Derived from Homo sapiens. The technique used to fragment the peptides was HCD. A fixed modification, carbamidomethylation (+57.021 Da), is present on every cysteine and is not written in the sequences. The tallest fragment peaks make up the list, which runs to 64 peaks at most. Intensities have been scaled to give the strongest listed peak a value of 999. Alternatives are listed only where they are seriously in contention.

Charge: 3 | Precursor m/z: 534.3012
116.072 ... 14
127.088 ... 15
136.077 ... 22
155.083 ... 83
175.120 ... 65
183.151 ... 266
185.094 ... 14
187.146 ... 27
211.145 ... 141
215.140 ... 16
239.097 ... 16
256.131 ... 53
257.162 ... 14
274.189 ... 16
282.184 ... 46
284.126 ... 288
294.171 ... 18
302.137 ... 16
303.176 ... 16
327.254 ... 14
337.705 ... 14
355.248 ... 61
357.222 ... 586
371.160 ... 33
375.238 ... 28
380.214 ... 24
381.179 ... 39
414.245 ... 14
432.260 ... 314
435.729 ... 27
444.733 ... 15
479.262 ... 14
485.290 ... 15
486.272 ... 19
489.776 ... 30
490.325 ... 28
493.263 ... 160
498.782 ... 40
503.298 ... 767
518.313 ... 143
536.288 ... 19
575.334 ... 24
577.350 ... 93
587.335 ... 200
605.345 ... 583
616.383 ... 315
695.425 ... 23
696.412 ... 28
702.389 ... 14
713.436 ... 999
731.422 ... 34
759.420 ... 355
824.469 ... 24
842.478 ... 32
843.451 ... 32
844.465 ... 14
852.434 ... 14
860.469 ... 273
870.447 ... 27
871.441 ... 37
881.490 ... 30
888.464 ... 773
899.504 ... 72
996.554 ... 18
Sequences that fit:
* RVVYSPGEPLAGTVR: 99%
Mods: none
Error: +5.3 ppm
Explained intensity: 96%
Measured neutral mass: 1599.882 Da
Residues the ladder does not order: R1-V3
Peaks accounted for:
116.072 ... 14 unassigned
127.088 ... 15 int. PG-CO
136.077 ... 22 imm Y
155.083 ... 83 int. PG
175.120 ... 65 y1
183.151 ... 266 int. PL-CO
185.094 ... 14 int. SP
187.146 ... 27 unassigned
211.145 ... 141 int. PL
215.140 ... 16 unassigned
239.097 ... 16 unassigned
256.131 ... 53 unassigned
257.162 ... 14 y2-NH3
274.189 ... 16 y2
282.184 ... 46 int. PLA
284.126 ... 288 int. PGE
294.171 ... 18 b5-H2O(2+)
302.137 ... 16 unassigned
303.176 ... 16 b5(2+)
327.254 ... 14 a3
337.705 ... 14 unassigned
355.248 ... 61 b3
357.222 ... 586 y7(2+)
371.160 ... 33 int. SPGE
375.238 ... 28 y3
380.214 ... 24 b7(2+)
381.179 ... 39 int. PGEP
414.245 ... 14 y4-H2O
432.260 ... 314 y4
435.729 ... 27 b8-H2O(2+)
444.733 ... 15 b8(2+)
479.262 ... 14 unassigned
485.290 ... 15 y5-H2O
486.272 ... 19 y5-NH3
489.776 ... 30 y10-H2O(2+)
490.325 ... 28 unassigned
493.263 ... 160 b9(2+)
498.782 ... 40 y10(2+)
503.298 ... 767 y5
518.313 ... 143 b4
536.288 ... 19 unassigned
575.334 ... 24 unassigned
577.350 ... 93 a5
587.335 ... 200 b5-H2O
605.345 ... 583 b5
616.383 ... 315 y6
695.425 ... 23 y7-H2O
696.412 ... 28 y7-NH3
702.389 ... 14 unassigned
713.436 ... 999 y7
731.422 ... 34 a7
759.420 ... 355 b7
824.469 ... 24 y8-H2O
842.478 ... 32 y8
843.451 ... 32 unassigned
844.465 ... 14 unassigned
852.434 ... 14 unassigned
860.469 ... 273 a8
870.447 ... 27 b8-H2O
871.441 ... 37 b8-NH3
881.490 ... 30 y9-H2O
888.464 ... 773 b8
899.504 ... 72 y9
996.554 ... 18 y10